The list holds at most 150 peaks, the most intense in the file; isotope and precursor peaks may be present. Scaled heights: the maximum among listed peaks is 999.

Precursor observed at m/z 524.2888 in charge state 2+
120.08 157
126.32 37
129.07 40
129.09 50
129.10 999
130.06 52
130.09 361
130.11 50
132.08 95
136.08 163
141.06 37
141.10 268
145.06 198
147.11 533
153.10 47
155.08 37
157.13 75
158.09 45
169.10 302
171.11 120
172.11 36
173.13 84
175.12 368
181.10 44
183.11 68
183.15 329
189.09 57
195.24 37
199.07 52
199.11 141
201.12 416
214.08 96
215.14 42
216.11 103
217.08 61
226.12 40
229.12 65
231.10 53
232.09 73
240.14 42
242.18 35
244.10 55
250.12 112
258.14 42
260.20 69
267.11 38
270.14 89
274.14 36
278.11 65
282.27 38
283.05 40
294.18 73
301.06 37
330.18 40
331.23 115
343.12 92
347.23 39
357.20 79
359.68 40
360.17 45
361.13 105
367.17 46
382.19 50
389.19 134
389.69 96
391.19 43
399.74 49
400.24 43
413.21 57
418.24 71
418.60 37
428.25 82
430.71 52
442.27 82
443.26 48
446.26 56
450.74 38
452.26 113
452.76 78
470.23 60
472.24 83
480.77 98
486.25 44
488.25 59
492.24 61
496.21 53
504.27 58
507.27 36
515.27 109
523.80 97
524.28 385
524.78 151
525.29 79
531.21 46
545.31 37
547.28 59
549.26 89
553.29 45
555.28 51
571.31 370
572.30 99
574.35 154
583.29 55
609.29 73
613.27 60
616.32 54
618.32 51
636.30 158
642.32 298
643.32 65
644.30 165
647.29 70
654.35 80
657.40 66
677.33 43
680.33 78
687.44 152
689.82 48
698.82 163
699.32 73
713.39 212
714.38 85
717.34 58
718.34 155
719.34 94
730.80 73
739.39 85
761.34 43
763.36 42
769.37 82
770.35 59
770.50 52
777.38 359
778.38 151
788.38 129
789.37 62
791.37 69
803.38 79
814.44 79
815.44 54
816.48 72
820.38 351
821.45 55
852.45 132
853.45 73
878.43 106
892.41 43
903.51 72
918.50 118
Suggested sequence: SGSEIKDALK
Estimated confidence: 99%
Modifications: none | Molecular formula: C44H78N12O17 | Calculated monoisotopic mass: 1046.5608 Da | Error: +2.2 ppm | Matched intensity: 27% | Backbone bonds with an ion: 9 of 9 | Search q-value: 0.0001 | Observed mass: 1046.563 Da
Peaks accounted for:
- 129.10: y1-H2O
- 130.09: y1-NH3
- 130.11: y1-H2O M+1
- 145.06: b2
- 147.11: y1
- 214.08: b3-H2O
- 232.09: b3
- 242.18: y2-H2O
- 260.20: y2
- 331.23: y3
- 343.12: b4-H2O
- 361.13: b4
- 399.74: y7-H2O^2
- 400.24: y7-H2O^2 M+1
- 428.25: y4-H2O
- 443.26: y8-H2O^2
- 446.26: y4
- 452.26: y8^2
- 452.76: y8^2 M+1
- 480.77: y9^2
- 486.25: internal EIKD
- 515.27: precursor-H2O^2
- 574.35: y5
- 687.44: y6
- 717.34: b7
- 770.35: b8-H2O
- 788.38: b8
- 816.48: y7
- 903.51: y8

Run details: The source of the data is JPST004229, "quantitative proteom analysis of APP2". Material from Arabidopsis thaliana was analysed. Protease: trypsin. The peptide ions were fragmented by HCD; the mass spectrometer was Orbitrap Exploris 480.